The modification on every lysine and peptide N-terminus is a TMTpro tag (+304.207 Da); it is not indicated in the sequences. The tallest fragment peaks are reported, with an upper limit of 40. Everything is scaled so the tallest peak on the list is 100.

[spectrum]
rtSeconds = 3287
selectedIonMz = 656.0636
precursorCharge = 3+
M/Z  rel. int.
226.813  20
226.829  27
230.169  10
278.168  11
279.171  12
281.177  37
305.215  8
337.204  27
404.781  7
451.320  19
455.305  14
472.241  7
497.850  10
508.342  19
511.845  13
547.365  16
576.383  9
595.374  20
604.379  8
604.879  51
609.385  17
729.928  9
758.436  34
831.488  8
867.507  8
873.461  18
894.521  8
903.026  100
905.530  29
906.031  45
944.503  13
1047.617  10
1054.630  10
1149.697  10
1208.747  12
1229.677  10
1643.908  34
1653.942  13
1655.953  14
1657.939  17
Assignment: KATLADYSGK (confidence 0.99)
PTMs: only the fixed ones
Elemental formula: C70[13C]21H151N15[15N]6O25
Monoisotopic mass: 1965.1717 Da
Error: -1.4 ppm
Cleavages seen: 9 of 9
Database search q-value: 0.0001
Organism: Bdellovibrio bacteriovorus
Neutral mass: 1965.169 Da
Order taken from the database: none
Assignments: 305.22 is tag ion | 404.78 is b2++ | 451.32 is y1 | 455.31 is b3++ | 508.34 is y2 | 511.85 is b4++ | 547.37 is b5++ | 595.37 is y3 | 604.88 is b6++ | 729.93 is b8++ | 758.44 is y4 | 873.46 is y5 | 944.50 is y6 | 1208.75 is b6 | 1229.68 is y9

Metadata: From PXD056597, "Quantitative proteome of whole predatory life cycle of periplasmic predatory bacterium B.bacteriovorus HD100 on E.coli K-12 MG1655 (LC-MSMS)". Origin (species): Bdellovibrio bacteriovorus HD100. Conditions of this sample: strain: HD100 and K-12 MG1655; material: cell pellet; genotype: wild type; medium: Ca/HEPES buffer. Proteins were proteolysed with trypsin. Spectra from Orbitrap Fusion Lumos.